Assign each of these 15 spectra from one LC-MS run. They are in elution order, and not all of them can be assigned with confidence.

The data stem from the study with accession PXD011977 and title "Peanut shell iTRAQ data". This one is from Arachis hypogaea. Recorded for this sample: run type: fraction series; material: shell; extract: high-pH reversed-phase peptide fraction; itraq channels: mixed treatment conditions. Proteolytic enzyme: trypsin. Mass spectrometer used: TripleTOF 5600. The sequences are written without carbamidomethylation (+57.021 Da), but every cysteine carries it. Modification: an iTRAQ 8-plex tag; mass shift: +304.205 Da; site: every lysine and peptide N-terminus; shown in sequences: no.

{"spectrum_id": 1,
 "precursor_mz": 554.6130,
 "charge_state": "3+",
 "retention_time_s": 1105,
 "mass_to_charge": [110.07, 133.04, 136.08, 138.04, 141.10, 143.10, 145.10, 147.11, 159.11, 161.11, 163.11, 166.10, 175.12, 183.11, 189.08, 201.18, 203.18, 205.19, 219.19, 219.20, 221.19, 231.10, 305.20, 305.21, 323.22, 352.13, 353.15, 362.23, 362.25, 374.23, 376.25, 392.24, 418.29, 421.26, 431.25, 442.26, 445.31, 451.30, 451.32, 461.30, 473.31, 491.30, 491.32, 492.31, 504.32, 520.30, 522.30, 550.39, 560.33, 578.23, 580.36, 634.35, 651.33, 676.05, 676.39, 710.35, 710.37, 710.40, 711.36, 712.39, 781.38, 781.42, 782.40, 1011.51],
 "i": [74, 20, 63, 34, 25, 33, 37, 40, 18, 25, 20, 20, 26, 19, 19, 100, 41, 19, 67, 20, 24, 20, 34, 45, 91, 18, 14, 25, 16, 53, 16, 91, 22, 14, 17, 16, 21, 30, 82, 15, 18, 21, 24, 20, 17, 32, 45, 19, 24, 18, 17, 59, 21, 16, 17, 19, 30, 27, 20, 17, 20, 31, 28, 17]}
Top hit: SVCTEAGMYAIR [98%]
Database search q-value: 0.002; Order not fixed by the main ion series: T4-E5, G7-M8, Y9-I11
Explained peaks: 133.04: immonium C(cam), 136.08: immonium Y, 175.12: y(1), 392.24: b(1), 473.31: b(2)-18, 491.32: b(2), 522.30: y(4), 710.37: y(6), 781.42: y(7), 1011.51: y(9)

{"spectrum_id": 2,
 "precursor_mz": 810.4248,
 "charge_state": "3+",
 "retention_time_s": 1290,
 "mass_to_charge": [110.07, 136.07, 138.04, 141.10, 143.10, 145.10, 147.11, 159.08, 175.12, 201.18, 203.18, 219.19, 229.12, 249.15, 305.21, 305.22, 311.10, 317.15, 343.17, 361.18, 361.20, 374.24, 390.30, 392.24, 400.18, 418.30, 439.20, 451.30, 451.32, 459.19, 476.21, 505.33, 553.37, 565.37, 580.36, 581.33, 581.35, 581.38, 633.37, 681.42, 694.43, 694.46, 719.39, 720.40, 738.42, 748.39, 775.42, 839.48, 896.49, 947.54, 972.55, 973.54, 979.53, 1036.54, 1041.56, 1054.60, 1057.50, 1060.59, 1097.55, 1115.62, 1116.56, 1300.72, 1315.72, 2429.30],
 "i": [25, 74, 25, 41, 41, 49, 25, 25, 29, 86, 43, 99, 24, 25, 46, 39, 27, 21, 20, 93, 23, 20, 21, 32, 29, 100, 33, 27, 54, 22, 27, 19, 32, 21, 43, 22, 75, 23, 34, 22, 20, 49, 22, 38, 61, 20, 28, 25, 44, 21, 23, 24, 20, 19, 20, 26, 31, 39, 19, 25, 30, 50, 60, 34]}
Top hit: LYLDYSGTGTGTGTGTEK [90%]
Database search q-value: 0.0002; Order not fixed by the main ion series: L3-T12
Explained peaks: 136.07: immonium Y, 361.20: y(4)-17(2+), 390.30: a(1), 418.30: b(1), 451.32: y(1), 553.37: a(2), 580.36: y(2), 581.35: b(2), 681.42: y(3), 738.42: y(4), 839.48: y(5), 896.49: y(6), 979.53: y(7)-18, 1036.54: y(8)-18, 1041.56: b(6)-18

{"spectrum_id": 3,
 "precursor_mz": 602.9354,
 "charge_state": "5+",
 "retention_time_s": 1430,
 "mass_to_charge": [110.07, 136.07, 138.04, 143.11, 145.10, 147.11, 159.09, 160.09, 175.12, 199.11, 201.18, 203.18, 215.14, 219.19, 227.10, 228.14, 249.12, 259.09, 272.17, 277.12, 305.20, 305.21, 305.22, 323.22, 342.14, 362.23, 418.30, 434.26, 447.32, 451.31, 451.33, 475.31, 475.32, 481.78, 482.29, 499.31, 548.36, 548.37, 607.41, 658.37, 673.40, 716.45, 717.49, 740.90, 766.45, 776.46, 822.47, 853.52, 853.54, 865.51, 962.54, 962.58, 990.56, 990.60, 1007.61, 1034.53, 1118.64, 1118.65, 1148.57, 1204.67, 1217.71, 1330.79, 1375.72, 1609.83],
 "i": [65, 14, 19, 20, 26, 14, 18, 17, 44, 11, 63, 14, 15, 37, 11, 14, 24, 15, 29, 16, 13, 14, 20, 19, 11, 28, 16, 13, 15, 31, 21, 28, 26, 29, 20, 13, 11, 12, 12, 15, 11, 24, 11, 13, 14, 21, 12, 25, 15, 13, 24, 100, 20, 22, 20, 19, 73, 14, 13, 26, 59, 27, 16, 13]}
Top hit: GILQHHQVIAEFEEIPEEKR [99%]
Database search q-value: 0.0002; Order not fixed by the main ion series: L3-Q4, F12-E13, E14-I15
Explained peaks: 110.07: immonium H, 175.12: y(1), 362.23: b(1), 447.32: a(2), 475.32: b(2), 481.78: y(5)(2+), 607.41: y(2), 658.37: y(8)-18(2+), 716.45: b(4), 740.90: y(9)(2+), 853.52: b(5), 865.51: y(4), 962.54: y(5), 962.58: a(6), 990.60: b(6), 1118.64: b(7), 1204.67: y(7), 1217.71: b(8), 1330.79: b(9), 1609.83: y(10)

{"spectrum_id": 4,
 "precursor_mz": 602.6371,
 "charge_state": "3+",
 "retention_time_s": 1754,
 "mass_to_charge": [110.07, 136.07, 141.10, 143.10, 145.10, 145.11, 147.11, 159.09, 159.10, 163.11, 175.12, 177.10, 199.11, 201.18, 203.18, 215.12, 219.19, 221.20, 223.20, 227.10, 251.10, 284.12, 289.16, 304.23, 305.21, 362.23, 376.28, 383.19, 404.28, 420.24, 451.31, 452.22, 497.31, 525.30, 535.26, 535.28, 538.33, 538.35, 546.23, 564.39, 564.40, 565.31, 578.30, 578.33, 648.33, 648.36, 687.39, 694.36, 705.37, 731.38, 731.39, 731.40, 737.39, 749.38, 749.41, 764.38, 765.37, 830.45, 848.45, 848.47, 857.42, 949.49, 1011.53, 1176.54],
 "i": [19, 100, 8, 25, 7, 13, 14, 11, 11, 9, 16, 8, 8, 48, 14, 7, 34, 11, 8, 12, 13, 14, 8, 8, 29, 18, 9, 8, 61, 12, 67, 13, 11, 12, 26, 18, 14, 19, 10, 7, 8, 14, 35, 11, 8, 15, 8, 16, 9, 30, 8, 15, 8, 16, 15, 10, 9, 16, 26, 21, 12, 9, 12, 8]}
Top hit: VPEGFDYELYNR [99%]
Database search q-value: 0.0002; Order not fixed by the main ion series: P2-E3, F5-D6
Explained peaks: 136.07: immonium Y, 175.12: y(1), 284.12: internal PEG, 289.16: y(2), 305.21: whole tag, 376.28: a(1), 404.28: b(1), 452.22: y(3), 565.31: y(4), 687.39: b(4), 694.36: y(5), 857.42: y(6), 949.49: b(6), 1176.54: y(9)

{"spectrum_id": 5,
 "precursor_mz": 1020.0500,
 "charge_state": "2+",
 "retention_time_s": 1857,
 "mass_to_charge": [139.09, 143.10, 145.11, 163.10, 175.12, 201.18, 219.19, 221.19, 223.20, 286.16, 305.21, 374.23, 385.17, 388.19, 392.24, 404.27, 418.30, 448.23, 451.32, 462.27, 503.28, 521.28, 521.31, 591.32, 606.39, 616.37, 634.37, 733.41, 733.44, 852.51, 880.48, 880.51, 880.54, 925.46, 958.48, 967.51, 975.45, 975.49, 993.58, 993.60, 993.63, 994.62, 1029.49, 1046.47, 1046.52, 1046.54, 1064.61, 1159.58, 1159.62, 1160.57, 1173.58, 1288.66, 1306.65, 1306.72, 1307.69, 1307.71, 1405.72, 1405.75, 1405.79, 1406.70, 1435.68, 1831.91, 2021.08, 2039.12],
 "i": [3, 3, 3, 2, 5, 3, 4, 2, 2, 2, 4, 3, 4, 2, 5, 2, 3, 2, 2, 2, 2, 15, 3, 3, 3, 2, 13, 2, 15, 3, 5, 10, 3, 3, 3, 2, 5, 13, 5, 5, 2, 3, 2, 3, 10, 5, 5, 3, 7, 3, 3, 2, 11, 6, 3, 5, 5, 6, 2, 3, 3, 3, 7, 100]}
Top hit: SEIVFIAPTGEEISSR [99%]
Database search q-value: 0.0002; Order not fixed by the main ion series: P8-E11, I13-S15
Explained peaks: 175.12: y(1), 392.24: b(1), 462.27: y(4), 503.28: b(2)-18, 521.28: b(2), 591.32: y(5), 616.37: b(3)-18, 634.37: b(3), 733.44: b(4), 852.51: a(5), 880.51: b(5), 975.49: y(9), 993.60: b(6), 1029.49: y(10)-17, 1046.52: y(10), 1064.61: b(7), 1159.58: y(11), 1288.66: y(12)-18, 1306.65: y(12), 1405.72: y(13)

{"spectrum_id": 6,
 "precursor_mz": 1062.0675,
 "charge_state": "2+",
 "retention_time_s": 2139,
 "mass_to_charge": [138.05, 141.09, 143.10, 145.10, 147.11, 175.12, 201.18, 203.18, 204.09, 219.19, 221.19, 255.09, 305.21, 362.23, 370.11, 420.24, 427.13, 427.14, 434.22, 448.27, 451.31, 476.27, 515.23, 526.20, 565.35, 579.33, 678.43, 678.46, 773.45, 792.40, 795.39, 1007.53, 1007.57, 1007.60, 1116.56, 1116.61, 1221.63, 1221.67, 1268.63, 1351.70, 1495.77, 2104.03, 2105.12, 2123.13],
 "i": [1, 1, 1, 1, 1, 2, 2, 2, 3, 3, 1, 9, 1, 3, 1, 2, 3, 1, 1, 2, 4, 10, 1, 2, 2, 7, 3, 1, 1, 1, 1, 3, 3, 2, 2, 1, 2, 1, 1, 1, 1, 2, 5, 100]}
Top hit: GNPTVEVDLVTDQLYR [99%]
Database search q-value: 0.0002; Order not fixed by the main ion series: P3-V5, V7-D8, L9-V10, T11-D12, Q13-Y15
Explained peaks: 175.12: y(1), 362.23: b(1), 448.27: a(2), 476.27: b(2), 579.33: y(4), 773.45: b(5), 795.39: y(6), 1007.57: y(8), 1116.56: b(8), 1221.67: y(10)

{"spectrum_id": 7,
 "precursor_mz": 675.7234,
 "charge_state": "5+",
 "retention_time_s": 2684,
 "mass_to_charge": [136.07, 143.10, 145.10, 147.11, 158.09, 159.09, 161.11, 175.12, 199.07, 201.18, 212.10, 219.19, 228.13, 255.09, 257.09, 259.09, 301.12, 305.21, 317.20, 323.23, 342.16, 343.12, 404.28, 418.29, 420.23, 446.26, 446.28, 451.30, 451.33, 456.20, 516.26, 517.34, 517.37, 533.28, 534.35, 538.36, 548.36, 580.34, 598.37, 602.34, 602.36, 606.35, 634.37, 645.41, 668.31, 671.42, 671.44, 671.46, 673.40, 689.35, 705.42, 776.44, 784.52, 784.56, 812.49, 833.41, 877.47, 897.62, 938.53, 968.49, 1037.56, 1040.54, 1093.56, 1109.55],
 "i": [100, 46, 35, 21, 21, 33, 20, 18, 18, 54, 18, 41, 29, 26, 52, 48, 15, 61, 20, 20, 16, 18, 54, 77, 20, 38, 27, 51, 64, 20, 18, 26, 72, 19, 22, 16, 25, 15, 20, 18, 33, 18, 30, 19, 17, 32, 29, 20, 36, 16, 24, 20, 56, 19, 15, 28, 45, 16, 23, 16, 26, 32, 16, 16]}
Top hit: IESEGGYIETWNPNNQEFECAGVALSR [45%] / LESEGGYIETWNPNNQEFECAGVALSR [45%]
Leucine and isoleucine cannot be told apart here.
Explained peaks, taking the likeliest candidate: 136.07: immonium Y, 159.09: immonium W, 228.13: internal AGV, 418.29: b(1), 446.26: y(4), 602.36: y(6), 634.37: b(3), 673.40: y(7), 877.47: b(6), 1040.54: b(7), 1109.55: y(10)

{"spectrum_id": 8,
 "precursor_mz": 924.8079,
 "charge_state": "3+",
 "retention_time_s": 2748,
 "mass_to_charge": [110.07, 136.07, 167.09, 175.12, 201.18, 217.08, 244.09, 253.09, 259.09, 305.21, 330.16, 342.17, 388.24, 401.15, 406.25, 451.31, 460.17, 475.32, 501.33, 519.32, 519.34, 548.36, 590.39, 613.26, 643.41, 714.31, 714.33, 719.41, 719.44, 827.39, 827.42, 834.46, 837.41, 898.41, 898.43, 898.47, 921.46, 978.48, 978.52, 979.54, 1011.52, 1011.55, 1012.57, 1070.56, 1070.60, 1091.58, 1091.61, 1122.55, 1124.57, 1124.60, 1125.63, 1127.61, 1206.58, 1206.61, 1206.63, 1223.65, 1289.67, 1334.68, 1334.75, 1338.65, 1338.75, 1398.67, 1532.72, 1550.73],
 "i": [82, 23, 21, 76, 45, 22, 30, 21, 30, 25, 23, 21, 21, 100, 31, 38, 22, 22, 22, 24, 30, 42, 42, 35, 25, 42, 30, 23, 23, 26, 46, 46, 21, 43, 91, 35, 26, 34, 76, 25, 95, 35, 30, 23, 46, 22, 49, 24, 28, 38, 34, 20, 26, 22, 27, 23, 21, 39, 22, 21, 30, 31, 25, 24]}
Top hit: TLAENSGLDTQDVIIALTGEHDR [90%]
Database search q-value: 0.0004; Order not fixed by the main ion series: N5-G7, L8-D12, G19-D22
Explained peaks: 110.07: immonium H, 175.12: y(1), 406.25: b(1), 501.33: b(2)-18, 519.34: b(2), 590.39: b(3), 613.26: y(5), 714.31: y(6), 719.41: b(4), 827.39: y(7), 898.43: y(8), 898.47: y(16)(2+), 1011.52: y(9), 1124.60: y(10), 1206.63: y(11)-17, 1223.65: y(11), 1289.67: b(10)-17, 1532.72: b(12)-17

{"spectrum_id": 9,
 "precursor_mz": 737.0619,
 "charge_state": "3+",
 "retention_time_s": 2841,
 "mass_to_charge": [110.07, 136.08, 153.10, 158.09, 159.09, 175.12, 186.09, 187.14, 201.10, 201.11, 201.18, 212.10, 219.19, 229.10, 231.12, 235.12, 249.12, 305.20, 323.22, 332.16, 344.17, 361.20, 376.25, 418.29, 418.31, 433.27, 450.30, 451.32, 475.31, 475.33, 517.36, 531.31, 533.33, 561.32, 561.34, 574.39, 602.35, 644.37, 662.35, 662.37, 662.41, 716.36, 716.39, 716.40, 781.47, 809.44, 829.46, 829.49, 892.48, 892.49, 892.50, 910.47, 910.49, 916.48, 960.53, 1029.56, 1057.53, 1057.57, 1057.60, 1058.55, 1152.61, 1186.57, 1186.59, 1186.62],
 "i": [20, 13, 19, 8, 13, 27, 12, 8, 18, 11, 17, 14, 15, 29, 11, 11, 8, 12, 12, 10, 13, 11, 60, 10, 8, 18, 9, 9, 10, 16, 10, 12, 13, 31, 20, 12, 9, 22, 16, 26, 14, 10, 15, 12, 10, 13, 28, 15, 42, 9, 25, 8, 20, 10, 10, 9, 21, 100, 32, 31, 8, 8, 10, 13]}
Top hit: AGQTFTIEPMINAGIWR [99%]
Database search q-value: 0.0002; Order not fixed by the main ion series: G14-I15
Explained peaks: 158.09: y(1)-17, 159.09: immonium W, 175.12: y(1), 186.09: internal GQ, 229.10: internal PM, 249.12: internal TF, 344.17: y(2)-17, 361.20: y(2), 376.25: b(1), 433.27: b(2), 531.31: y(4), 533.33: a(3), 561.32: b(3), 602.35: y(5), 644.37: b(4)-18, 662.37: b(4), 716.39: y(6), 809.44: b(5), 829.46: y(7), 892.49: b(6)-18, 910.49: b(6), 960.53: y(8), 1057.57: y(9), 1152.61: b(8), 1186.59: y(10)

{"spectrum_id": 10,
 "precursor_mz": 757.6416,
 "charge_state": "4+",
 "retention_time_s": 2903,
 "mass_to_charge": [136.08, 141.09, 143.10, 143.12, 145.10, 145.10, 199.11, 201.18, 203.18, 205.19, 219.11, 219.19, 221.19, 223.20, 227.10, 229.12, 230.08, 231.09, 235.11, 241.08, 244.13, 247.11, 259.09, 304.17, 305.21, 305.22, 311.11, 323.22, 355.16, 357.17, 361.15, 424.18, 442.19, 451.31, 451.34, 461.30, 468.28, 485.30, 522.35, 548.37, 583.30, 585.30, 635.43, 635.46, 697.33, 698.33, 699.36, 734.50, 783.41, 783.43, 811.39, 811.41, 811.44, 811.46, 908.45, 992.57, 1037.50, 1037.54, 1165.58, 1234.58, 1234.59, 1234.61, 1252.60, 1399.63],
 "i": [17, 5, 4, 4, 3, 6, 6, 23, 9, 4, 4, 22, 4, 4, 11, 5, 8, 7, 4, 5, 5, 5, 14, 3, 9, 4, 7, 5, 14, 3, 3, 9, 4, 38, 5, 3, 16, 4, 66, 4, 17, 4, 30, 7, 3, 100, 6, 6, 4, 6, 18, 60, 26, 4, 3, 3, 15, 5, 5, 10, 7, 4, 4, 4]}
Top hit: YDDLPEQSFYM[+15.9949]VGGIEEVIAK [99%]
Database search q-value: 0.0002; Order not fixed by the main ion series: F9-I15
Explained peaks: 136.08: immonium Y, 199.11: internal PE-28, 227.10: internal PE, 235.11: internal SF, 355.16: internal PEQ, 357.17: internal GGIE, 361.15: internal M[+15.9949]VGG, 442.19: internal PEQS, 451.31: y(1), 468.28: b(1), 522.35: y(2), 583.30: b(2), 635.43: y(3), 698.33: b(3), 734.50: y(4), 783.41: a(4), 811.41: b(4), 908.45: b(5), 992.57: y(6), 1037.50: b(6), 1165.58: b(7), 1234.59: b(8)-18, 1252.60: b(8)

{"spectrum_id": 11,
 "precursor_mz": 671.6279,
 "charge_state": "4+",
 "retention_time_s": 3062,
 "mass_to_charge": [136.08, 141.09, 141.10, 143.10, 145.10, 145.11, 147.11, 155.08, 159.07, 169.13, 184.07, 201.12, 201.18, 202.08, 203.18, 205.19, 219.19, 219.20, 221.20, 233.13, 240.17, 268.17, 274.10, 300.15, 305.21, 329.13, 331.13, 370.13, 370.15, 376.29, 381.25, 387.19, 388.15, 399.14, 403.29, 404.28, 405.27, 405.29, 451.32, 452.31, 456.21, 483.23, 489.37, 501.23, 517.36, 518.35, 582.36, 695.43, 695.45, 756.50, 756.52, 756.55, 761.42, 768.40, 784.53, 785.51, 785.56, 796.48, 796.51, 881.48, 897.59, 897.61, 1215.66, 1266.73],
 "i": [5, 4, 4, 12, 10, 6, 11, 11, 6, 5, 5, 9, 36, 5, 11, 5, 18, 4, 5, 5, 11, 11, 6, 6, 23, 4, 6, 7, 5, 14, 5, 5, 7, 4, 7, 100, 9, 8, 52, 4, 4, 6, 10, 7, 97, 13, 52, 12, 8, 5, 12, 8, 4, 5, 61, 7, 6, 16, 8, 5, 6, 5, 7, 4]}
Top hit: VLPGLLGGSADLASSNMTLMK [90%]
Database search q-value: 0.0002; Order not fixed by the main ion series: P3-L5, G7-A13, S14-M17
Explained peaks: 155.08: internal PG, 184.07: internal SN-18, 202.08: internal SN, 268.17: internal LPG, 274.10: internal SAD, 376.29: a(1), 381.25: internal LPGL, 387.19: internal SADL, 404.28: b(1), 451.32: y(1), 489.37: a(2), 517.36: b(2), 582.36: y(2), 695.45: y(3), 784.53: b(5), 796.48: y(4), 897.61: b(6), 1215.66: y(8), 1266.73: b(11)-18

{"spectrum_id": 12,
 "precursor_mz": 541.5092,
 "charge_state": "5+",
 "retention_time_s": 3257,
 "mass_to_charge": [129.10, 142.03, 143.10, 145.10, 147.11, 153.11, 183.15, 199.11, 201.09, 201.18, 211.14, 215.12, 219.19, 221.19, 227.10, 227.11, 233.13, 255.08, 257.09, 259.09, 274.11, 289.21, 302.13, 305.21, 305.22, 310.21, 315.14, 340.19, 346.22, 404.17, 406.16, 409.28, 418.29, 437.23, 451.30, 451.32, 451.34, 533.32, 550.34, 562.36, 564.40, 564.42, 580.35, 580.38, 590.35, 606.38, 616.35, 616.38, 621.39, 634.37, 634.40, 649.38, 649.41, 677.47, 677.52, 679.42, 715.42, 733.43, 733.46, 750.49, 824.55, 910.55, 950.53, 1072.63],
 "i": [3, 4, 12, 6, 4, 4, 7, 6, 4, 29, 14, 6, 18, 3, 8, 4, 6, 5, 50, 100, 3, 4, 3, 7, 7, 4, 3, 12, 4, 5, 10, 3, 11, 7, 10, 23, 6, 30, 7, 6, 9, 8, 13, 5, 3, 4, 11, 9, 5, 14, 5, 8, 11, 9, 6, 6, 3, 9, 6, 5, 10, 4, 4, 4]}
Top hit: IDTVPELPLVVSDAAEAVEK [90%]
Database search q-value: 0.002; Order not fixed by the main ion series: P5-L7, P8-A14, A15-A17
Explained peaks: 302.13: internal VSD, 310.21: internal PLV, 340.19: internal PEL, 418.29: b(1), 437.23: internal PELP, 451.32: y(1), 533.32: b(2), 562.36: y(2)-18, 580.35: y(2), 606.38: a(3), 616.35: b(3)-18, 634.37: b(3), 649.38: internal PELPLV, 679.42: y(3), 715.42: b(4)-18, 733.43: b(4), 950.53: y(6), 1072.63: b(7)

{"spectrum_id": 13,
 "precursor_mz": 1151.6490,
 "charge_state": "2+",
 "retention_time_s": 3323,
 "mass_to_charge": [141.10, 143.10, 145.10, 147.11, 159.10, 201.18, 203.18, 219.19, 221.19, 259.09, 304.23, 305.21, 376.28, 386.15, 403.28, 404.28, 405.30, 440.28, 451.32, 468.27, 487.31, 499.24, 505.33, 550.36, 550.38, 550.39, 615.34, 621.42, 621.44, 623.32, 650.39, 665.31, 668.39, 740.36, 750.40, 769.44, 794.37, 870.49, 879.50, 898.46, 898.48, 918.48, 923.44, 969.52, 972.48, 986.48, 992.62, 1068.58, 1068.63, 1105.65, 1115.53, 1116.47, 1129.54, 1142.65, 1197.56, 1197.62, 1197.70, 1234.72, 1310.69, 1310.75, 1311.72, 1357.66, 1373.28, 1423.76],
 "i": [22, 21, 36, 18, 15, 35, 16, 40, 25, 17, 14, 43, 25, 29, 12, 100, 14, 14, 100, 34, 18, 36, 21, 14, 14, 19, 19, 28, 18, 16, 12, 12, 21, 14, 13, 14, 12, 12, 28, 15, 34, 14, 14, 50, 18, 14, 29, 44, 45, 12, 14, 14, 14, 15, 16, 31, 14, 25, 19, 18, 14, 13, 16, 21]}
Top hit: VTYTEAVEILEEAVK [99%]
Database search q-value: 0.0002; Order not fixed by the main ion series: none
Explained peaks: 259.09: internal EE, 305.21: whole tag, 376.28: a(1), 404.28: b(1), 451.32: y(1), 487.31: b(2)-18, 505.33: b(2), 550.39: y(2), 621.42: y(3), 650.39: b(3)-18, 668.39: b(3), 769.44: b(4), 870.49: a(5), 879.50: y(5), 898.48: b(5), 969.52: b(6), 1068.58: b(7), 1142.65: prec-18(2+), 1197.62: b(8), 1234.72: y(8), 1310.69: b(9)

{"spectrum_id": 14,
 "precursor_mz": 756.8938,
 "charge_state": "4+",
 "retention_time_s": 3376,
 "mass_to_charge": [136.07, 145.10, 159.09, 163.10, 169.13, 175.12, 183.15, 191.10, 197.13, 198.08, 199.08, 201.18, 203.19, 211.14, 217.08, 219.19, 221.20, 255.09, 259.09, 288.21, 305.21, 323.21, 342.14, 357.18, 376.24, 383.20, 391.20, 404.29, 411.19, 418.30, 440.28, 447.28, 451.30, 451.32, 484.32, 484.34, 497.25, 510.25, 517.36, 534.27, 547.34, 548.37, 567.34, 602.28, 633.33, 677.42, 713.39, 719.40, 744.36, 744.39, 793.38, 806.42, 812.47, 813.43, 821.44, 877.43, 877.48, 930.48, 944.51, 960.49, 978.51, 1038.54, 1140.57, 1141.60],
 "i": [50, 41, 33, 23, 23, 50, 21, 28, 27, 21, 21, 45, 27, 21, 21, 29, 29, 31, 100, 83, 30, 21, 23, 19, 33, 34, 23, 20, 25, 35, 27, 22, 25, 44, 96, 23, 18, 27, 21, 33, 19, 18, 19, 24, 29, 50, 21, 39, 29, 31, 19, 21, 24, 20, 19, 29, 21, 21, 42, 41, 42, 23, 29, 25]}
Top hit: LEGDSATIQVYEETAGLMVNDPVLR [90%]
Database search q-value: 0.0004; Order not fixed by the main ion series: G3-D4, A6-T7, I8-M18, N20-D21, P22-V23
Explained peaks: 136.07: immonium Y, 175.12: y(1), 288.21: y(2), 305.21: whole tag, 391.20: internal QVY, 418.30: b(1), 484.32: y(4), 547.34: b(2), 713.39: y(6), 719.40: b(4), 806.42: b(5), 812.47: y(7), 960.49: b(7)-18, 978.51: b(7)

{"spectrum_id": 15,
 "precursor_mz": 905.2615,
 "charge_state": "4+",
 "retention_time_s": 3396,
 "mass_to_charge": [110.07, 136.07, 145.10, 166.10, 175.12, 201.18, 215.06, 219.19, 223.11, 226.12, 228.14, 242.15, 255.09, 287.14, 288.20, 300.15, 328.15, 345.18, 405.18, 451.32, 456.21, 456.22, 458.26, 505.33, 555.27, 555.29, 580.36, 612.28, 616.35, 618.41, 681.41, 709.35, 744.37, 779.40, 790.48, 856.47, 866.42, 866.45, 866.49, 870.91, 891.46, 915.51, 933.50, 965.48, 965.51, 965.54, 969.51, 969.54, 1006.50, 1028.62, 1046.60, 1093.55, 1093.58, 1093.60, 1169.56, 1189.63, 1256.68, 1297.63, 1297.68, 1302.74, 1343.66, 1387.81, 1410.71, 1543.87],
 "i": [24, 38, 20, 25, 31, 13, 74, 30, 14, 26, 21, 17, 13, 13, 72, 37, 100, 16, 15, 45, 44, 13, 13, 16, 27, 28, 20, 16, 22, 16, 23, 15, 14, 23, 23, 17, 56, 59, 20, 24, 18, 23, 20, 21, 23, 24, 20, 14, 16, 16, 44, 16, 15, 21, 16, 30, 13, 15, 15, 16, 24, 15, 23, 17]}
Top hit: SILNNSLPPNSSFIILPQINIEDLTEK [60%] / other [40%]
Explained peaks: 451.32: y(1), 505.33: b(2), 580.36: y(2), 618.41: b(3), 681.41: y(3), 915.51: b(6)-18, 1028.62: b(7)-18, 1046.60: b(7)